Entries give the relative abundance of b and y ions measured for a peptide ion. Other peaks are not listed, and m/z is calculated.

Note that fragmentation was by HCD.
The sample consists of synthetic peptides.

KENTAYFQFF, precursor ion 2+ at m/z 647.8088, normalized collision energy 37
166.086: 89 [y1]
258.145: 8 [b2]
272.640: 2 [b5²⁺]
313.155: 66 [y2]
354.172: 6 [b6²⁺]
372.188: 9 [b3]
441.213: 1 [y3]
473.235: 10 [b4]
544.273: 45 [b5]
565.269: 2 [b9²⁺]
707.336: 100 [b6]
854.404: 32 [b7]
982.463: 22 [b8]
1129.531: 1 [b9]

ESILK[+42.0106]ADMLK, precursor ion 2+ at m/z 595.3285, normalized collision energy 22
147.113: 13 [y1]
217.082: 7 [b2]
260.197: 7 [y2]
330.166: 13 [b3]
374.207: 4 [y6²⁺]
391.237: 8 [y3]
430.749: 26 [y7²⁺]
443.250: 7 [b4]
487.291: 28 [y8²⁺]
506.264: 21 [y4]
530.807: 4 [y9²⁺]
577.301: 100 [y5]
613.356: 7 [b5]
684.393: 2 [b6]
747.407: 68 [y6]
799.420: 2 [b7]
860.491: 46 [y7]
930.460: 2 [b8]
973.575: 10 [y8]
1043.544: 3 [b9]
1060.607: 1 [y9]

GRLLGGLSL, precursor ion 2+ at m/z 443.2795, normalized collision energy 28
132.102: 43 [y1]
214.130: 2 [b2]
219.134: 71 [y2]
277.674: 1 [b6²⁺]
327.214: 2 [b3]
334.216: 2 [b7²⁺]
377.732: 12 [b8²⁺]
440.298: 8 [b4]
497.319: 5 [b5]
554.341: 33 [b6]
667.425: 100 [b7]
754.457: 57 [b8]

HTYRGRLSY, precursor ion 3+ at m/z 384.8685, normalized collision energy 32
182.081: 22 [y1]
239.114: 10 [b2]
269.113: 12 [y2]
279.643: 2 [b4²⁺]
376.214: 18 [y6²⁺]
386.204: 3 [b6²⁺]
442.746: 2 [b7²⁺]
457.746: 20 [y7²⁺]
486.262: 20 [b8²⁺]
508.270: 100 [y8²⁺]
595.320: 9 [y5]

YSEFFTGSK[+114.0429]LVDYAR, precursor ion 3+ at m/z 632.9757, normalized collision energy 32
175.119: 27 [y1]
246.156: 12 [y2]
251.103: 32 [b2]
380.145: 14 [b3]
409.219: 67 [y3]
489.772: 16 [y7²⁺]
524.246: 94 [y4]
533.288: 10 [y8²⁺]
561.799: 7 [y9²⁺]
612.323: 21 [y10²⁺]
623.315: 100 [y5]
685.857: 18 [y11²⁺]
736.399: 100 [y6]
759.391: 9 [y12²⁺]
867.428: 7 [y14²⁺]
978.537: 22 [y7]
1065.569: 37 [y8]
1122.590: 74 [y9]
1223.638: 58 [y10]
1370.706: 15 [y11]

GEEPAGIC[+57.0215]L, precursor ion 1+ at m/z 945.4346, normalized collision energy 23
292.133: 7 [y2]
316.114: 2 [b3]
405.217: 3 [y3]
462.238: 5 [y4]
484.204: 4 [b5]
541.225: 7 [b6]
630.328: 78 [y6]
654.309: 100 [b7]
759.371: 10 [y7]
814.340: 23 [b8]

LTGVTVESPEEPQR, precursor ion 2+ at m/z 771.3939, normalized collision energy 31
175.119: 7 [y1]
215.139: 28 [b2]
272.160: 14 [b3]
371.229: 12 [b4]
400.230: 38 [y3]
472.277: 10 [b5]
529.273: 16 [y4]
571.345: 4 [b6]
658.315: 2 [y5]
700.388: 2 [b7]
755.368: 64 [y6]
842.400: 82 [y7]
971.443: 100 [y8]
1070.511: 47 [y9]
1171.559: 100 [y10]
1270.627: 4 [y11]
1327.649: 18 [y12]
1428.697: 1 [y13]

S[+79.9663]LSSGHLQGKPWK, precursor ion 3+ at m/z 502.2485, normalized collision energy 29
147.113: 23 [y1]
281.090: 5 [b2]
333.192: 6 [y2]
372.214: 5 [y6²⁺]
428.756: 13 [y7²⁺]
430.245: 35 [y3]
497.285: 10 [y8²⁺]
525.796: 20 [y9²⁺]
569.312: 31 [y10²⁺]
612.828: 100 [y11²⁺]
615.361: 35 [y5]
669.370: 9 [y12²⁺]
743.420: 22 [y6]
856.504: 13 [y7]

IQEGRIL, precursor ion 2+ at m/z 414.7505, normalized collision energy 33
132.102: 7 [y1]
242.150: 9 [b2]
245.186: 3 [y2]
292.661: 5 [b5²⁺]
349.203: 29 [b6²⁺]
401.287: 1 [y3]
458.309: 34 [y4]
584.315: 3 [b5]
587.351: 100 [y5]
697.399: 7 [b6]
715.410: 58 [y6]

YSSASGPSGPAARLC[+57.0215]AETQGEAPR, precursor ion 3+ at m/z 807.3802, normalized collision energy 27
251.103: 12 [b2]
272.172: 2 [y2]
338.135: 5 [b3]
343.209: 5 [y3]
409.172: 3 [b4]
496.204: 3 [b5]
529.273: 4 [y5]
553.225: 3 [b6]
657.331: 2 [y6]
694.341: 4 [y12²⁺]
729.860: 5 [y13²⁺]
758.379: 5 [y7]
765.378: 2 [y14²⁺]
813.904: 25 [y15²⁺]
842.415: 26 [y16²⁺]
885.931: 14 [y17²⁺]
887.422: 2 [y8]
934.458: 94 [y18²⁺]
958.459: 2 [y9]
962.968: 100 [y19²⁺]
1006.484: 99 [y20²⁺]
1042.003: 21 [y21²⁺]
1085.519: 34 [y22²⁺]
1118.490: 2 [y10]
1129.035: 14 [y23²⁺]
1231.574: 1 [y11]

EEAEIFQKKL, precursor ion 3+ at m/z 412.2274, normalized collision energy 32
132.102: 24 [y1]
259.092: 3 [b2]
260.197: 45 [y2]
330.130: 8 [b3]
332.213: 47 [y5²⁺]
388.292: 56 [y3]
388.755: 44 [y6²⁺]
453.276: 19 [y7²⁺]
459.172: 3 [b4]
488.795: 31 [y8²⁺]
516.350: 30 [y4]
552.290: 1 [b9²⁺]
663.419: 100 [y5]
776.503: 27 [y6]
905.545: 5 [y7]